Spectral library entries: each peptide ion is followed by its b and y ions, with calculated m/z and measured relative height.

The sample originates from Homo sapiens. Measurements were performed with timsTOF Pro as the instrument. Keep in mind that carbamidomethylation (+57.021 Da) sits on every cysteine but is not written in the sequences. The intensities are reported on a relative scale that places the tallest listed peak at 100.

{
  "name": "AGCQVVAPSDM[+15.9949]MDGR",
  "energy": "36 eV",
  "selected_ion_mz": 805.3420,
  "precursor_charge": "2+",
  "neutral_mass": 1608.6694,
  "peaks": [[232.1404, 80, "y2"], [417.1551, 77, "b4"], [516.2235, 96, "b5"], [615.2919, 56, "b6"], [625.2432, 83, "y5"], [686.3290, 98, "b7"], [783.3818, 50, "b8"], [924.3550, 100, "y8"], [995.3921, 54, "y9"], [1094.4604, 68, "y10"]]
}

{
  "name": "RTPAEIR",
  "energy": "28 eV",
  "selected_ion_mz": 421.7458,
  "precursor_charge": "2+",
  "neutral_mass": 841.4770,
  "peaks": [[258.1561, 40, "b2"], [426.2459, 45, "b4"], [488.2827, 86, "y4"], [555.2885, 100, "b5"], [585.3355, 57, "y5"], [668.3726, 62, "b6"], [686.3832, 53, "y6"]]
}

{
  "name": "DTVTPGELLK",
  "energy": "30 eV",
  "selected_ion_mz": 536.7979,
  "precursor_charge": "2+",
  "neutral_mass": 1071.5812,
  "peaks": [[417.1980, 28, "b4"], [559.3450, 11, "y5"], [656.3978, 100, "y6"], [757.4454, 32, "y7"], [813.3989, 10, "b8"], [856.5139, 19, "y8"]]
}

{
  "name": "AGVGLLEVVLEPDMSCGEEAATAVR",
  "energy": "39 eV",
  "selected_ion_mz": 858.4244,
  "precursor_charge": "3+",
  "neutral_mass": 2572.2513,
  "peaks": [[345.2245, 49, "y3"], [398.2398, 70, "b5"], [446.2722, 38, "y4"], [511.3239, 50, "b6"], [517.3093, 72, "y5"], [532.2455, 54, "y10++"], [575.7615, 5, "y11++"], [588.3464, 38, "y6"], [640.3665, 31, "b7"], [641.2817, 52, "y12++"], [717.3890, 87, "y7"], [739.4349, 6, "b8"], [747.3216, 80, "y14++"], [811.8429, 50, "y15++"], [838.5033, 50, "b9"], [846.4316, 22, "y8"], [868.3849, 32, "y16++"], [903.4531, 52, "y9"], [951.5873, 30, "b10"], [1063.4836, 20, "y10"], [1080.6299, 54, "b11"], [1145.0587, 35, "y21++"], [1150.5157, 100, "y11"], [1292.7096, 30, "b13"], [1493.6359, 21, "y14"], [1622.6785, 49, "y15"]]
}

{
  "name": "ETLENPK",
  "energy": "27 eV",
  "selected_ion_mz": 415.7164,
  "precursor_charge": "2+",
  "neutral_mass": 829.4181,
  "peaks": [[244.1656, 78, "y2"], [358.2085, 46, "y3"], [487.2511, 98, "y4"], [600.3351, 99, "y5"], [684.3199, 57, "b6"], [701.3828, 100, "y6"]]
}

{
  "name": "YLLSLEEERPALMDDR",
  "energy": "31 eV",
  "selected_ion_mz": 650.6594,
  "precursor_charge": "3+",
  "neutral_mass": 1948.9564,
  "peaks": [[405.1729, 49, "y3"], [551.7691, 69, "y9++"], [567.2955, 93, "b9++"], [680.8117, 73, "y11++"], [719.3974, 52, "b6"], [737.3538, 85, "y12++"], [780.8698, 86, "y13++"], [817.3873, 30, "y7"], [837.4118, 100, "y14++"], [893.9538, 56, "y15++"], [1133.5837, 28, "b9"]]
}

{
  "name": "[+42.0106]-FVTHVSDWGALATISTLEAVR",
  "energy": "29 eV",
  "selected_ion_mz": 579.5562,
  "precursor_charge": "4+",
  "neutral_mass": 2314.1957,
  "peaks": [[345.2245, 39, "y3"], [474.2671, 37, "y4"], [587.3455, 23, "y11++"], [587.3511, 66, "y5"], [864.9332, 100, "b16++"]]
}